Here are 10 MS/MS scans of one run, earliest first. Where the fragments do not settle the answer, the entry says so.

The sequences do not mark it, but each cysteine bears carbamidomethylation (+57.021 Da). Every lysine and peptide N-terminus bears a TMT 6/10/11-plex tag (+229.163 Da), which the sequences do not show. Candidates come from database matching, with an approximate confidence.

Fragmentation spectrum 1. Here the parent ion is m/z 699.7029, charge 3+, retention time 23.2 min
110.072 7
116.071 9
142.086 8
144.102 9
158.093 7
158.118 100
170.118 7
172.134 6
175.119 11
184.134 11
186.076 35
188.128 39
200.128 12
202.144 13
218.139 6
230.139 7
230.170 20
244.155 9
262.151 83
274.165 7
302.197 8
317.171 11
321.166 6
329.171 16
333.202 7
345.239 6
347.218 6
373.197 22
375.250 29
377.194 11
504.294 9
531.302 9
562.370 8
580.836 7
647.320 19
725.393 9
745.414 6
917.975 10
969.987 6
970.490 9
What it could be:
1. SSQDGKVTVETEDSR via the M+1 peak, 85%
Peak identities:
y1: 175.119
y2: 262.151
y11++: 725.393
b4: 647.320
b6++: 531.302
b7++: 580.836
b10++: 745.414
b13++: 917.975
y1-NH3: 158.093
a3: 504.294
intact tag: 230.170

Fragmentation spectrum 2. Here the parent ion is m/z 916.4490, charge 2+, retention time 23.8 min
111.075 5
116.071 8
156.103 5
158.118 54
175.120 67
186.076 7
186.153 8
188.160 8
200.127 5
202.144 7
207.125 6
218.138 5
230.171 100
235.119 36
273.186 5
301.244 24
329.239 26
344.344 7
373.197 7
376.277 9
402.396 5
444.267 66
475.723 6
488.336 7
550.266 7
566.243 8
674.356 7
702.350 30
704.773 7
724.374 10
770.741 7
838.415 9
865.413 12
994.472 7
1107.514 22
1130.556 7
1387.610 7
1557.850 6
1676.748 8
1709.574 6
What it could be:
1. VDEEYQNPHTVDR via the M+1 peak, 99%
Peak identities:
y1: 175.120
y6: 724.374
y7: 838.415
y11: 1387.610
b1: 329.239
b2: 444.267
b4: 702.350
b5: 865.413
b7: 1107.514
a1: 301.244
a4: 674.356
PH-CO internal: 207.125
PH internal: 235.119
intact tag: 230.171

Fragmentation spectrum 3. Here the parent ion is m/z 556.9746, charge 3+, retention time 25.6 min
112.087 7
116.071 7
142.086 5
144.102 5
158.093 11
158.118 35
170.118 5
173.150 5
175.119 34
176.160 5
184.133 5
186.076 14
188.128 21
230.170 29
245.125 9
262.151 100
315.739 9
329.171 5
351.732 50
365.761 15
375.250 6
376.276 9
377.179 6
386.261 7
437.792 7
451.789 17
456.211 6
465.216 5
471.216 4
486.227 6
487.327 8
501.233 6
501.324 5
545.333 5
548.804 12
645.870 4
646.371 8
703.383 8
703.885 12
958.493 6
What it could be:
1. KDLSVSSDDSR via the M+2 peak, 99%
Peak identities:
y1: 175.119
y2: 262.151
y3: 377.179
b2++: 351.732
b4++: 451.789
b5++: 501.324
b8++: 645.870
b9++: 703.383
y1-NH3: 158.093
y2-NH3: 245.125
R-NH3 immonium: 112.087
intact tag: 230.170
b8++ M+1: 646.371
b9++ M+1: 703.885

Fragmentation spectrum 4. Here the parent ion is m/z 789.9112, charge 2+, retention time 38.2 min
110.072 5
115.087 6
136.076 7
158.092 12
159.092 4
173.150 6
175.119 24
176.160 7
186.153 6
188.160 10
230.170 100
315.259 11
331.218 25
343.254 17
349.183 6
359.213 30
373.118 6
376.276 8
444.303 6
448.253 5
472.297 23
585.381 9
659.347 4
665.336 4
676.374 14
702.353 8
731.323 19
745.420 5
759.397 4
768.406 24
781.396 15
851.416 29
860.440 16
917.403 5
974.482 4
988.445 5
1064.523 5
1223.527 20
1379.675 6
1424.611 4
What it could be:
1. LELCDN[Deamidated]RVSSR, 90%
Peak identities:
y1: 175.119
y3: 349.183
y4: 448.253
b1: 343.254
b2: 472.297
b3: 585.381
b5: 860.440
y1-NH3: 158.092
y6-NH3: 702.353
a1: 315.259
a2: 444.303
precursor-NH3++: 781.396
intact tag: 230.170

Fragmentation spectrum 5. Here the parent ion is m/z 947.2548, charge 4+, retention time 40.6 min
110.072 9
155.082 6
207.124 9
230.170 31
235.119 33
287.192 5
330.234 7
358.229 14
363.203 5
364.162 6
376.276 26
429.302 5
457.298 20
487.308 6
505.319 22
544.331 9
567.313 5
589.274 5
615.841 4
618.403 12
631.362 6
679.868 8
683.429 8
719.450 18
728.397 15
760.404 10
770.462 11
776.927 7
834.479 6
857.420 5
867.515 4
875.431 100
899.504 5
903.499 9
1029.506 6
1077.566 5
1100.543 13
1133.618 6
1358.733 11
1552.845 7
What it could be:
1. GAVSSEDPGAPHESPVKEPPPALENDTLEK via the M+1 peak, 99%
Peak identities:
y1: 376.276
y2: 505.319
y3: 618.403
y4: 719.450
y5: 834.479
y7: 1077.566
y10: 1358.733
y10++: 679.868
y11++: 728.397
y12: 1552.845
y12++: 776.927
b1: 287.192
b2: 358.229
b3: 457.298
b4: 544.331
b5: 631.362
b6: 760.404
b7: 875.431
b9: 1029.506
b10: 1100.543
y2-H2O: 487.308
b7-H2O: 857.420
a2: 330.234
a3: 429.302
PG internal: 155.082
PH-CO internal: 207.124
PH internal: 235.119
PPPA internal: 363.203
PHE internal: 364.162
PGAPHE internal: 589.274
PVKE internal: 683.429
H immonium: 110.072
intact tag: 230.170

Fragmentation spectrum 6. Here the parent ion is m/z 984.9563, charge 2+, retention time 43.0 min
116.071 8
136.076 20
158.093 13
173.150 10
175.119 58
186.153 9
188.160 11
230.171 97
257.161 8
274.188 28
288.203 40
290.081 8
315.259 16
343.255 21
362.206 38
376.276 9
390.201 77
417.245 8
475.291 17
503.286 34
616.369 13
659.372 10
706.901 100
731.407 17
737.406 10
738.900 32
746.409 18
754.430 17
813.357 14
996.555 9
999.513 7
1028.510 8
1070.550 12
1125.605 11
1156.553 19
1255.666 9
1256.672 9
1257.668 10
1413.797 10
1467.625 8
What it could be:
1. CLLND[Dehydrated]EAEYSCEVR, 30%
Peak identities:
y1: 175.119
y2: 274.188
y6: 813.357
b1: 390.201
b2: 503.286
b3: 616.369
b8: 1156.553
y1-NH3: 158.093
y2-NH3: 257.161
a1: 362.206
a2: 475.291
Y immonium: 136.076
intact tag: 230.171

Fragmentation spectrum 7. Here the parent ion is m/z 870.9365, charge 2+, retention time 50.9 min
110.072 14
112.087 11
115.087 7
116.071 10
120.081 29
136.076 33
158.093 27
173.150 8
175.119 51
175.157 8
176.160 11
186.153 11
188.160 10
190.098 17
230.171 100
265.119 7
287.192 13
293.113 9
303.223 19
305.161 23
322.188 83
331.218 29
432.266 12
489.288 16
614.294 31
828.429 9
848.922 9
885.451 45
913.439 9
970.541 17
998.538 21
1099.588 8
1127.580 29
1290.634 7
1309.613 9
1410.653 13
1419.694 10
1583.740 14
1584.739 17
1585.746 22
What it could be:
1. TTGLD[Dehydrated]EGLEYEFR, 75%
2. TTGLDE[Dehydrated]GLEYEFR, 10%
Positional isomers that this scan does not fully resolve.
Peak identities under the best match:
y1: 175.119
y2: 322.188
y4: 614.294
y7: 913.439
y11: 1309.613
y12: 1410.653
b1: 331.218
b2: 432.266
b3: 489.288
b6: 828.429
b7: 885.451
b8: 998.538
b9: 1127.580
b10: 1290.634
b11: 1419.694
y1-NH3: 158.093
y2-NH3: 305.161
a1: 303.223
a8: 970.541
a9: 1099.588
EY-CO internal: 265.119
EY internal: 293.113
R-NH3 immonium: 112.087
F immonium: 120.081
Y immonium: 136.076
intact tag: 230.171

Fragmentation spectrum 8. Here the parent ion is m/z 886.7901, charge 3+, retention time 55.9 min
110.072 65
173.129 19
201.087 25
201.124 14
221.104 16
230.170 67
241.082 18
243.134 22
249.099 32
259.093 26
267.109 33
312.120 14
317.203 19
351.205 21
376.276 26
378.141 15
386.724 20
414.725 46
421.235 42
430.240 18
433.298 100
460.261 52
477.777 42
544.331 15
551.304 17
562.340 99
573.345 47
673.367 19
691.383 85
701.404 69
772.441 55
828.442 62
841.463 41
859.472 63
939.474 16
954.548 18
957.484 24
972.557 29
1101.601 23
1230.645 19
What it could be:
1. SE[Methyl]LQASLEEAEASLEHEEGK, 90%
Peak identities:
y1: 376.276
y2: 433.298
y3: 562.340
y4: 691.383
y5: 828.442
y5++: 414.725
y6: 957.484
b1: 317.203
b2: 460.261
b3: 573.345
b4: 701.404
b5: 772.441
b6: 859.472
b7: 972.557
b8: 1101.601
b9: 1230.645
y3-H2O: 544.331
y4-H2O: 673.367
y6-H2O: 939.474
b6-H2O: 841.463
b7-H2O: 954.548
SL-CO internal: 173.129
EA internal: 201.087
SL internal: 201.124
EE-H2O internal: 241.082
LE internal: 243.134
EH-H2O internal: 249.099
EE internal: 259.093
EH internal: 267.109
H immonium: 110.072
intact tag: 230.170

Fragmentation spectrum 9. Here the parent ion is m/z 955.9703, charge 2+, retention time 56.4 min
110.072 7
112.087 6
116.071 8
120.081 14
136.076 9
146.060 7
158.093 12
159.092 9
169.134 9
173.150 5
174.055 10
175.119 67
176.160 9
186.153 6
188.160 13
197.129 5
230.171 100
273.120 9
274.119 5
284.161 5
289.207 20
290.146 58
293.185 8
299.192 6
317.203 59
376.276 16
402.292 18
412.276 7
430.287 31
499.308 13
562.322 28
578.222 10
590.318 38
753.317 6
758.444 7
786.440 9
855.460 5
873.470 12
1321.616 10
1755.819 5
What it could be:
1. SLCPVSWVSAW[Trp->Kynurenin]DDR, 85%
Peak identities:
y1: 175.119
y2: 290.146
y6: 753.317
y11: 1321.616
b1: 317.203
b2: 430.287
b3: 590.318
b5: 786.440
b6: 873.470
y1-NH3: 158.093
y2-NH3: 273.120
y4-NH3: 578.222
b2-H2O: 412.276
b6-H2O: 855.460
a1: 289.207
a2: 402.292
a3: 562.322
a5: 758.444
PV-CO internal: 169.134
PV internal: 197.129
SW internal: 274.119
PVS internal: 284.161
R-NH3 immonium: 112.087
W immonium: 159.092
intact tag: 230.171

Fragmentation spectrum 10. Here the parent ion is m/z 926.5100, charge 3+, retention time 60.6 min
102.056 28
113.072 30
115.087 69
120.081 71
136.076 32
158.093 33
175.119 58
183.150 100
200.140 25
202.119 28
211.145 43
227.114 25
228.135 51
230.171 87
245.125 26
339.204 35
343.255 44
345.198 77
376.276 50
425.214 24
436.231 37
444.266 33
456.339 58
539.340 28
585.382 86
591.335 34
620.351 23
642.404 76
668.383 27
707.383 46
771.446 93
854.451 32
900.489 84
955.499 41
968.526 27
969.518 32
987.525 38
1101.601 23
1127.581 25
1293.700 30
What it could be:
1. LLEGEESRINLPIQTFSALNFR via the M+1 peak, 55%
2. LLEGEESRIN[Deamidated]LPIQTFSALNFR, 45%
The extra dalton could be deamidation or an isotope peak.
Peak identities under the best match:
y1: 175.119
y3: 436.231
y5: 620.351
y6: 707.383
y7: 854.451
y8: 955.499
y11: 1293.700
b1: 343.255
b2: 456.339
b3: 585.382
b4: 642.404
b5: 771.446
b6: 900.489
b7: 987.525
y1-NH3: 158.093
b7-H2O: 969.518
LP-CO internal: 183.150
IN-CO internal: 200.140
LP internal: 211.145
IN internal: 228.135
PIQ internal: 339.204
E immonium: 102.056
F immonium: 120.081
intact tag: 230.171

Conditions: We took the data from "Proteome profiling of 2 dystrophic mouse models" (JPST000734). Biological source: Mus musculus. The enzyme used for digestion was trypsin. Spectra were acquired by HCD fragmentation; the instrument was Q Exactive.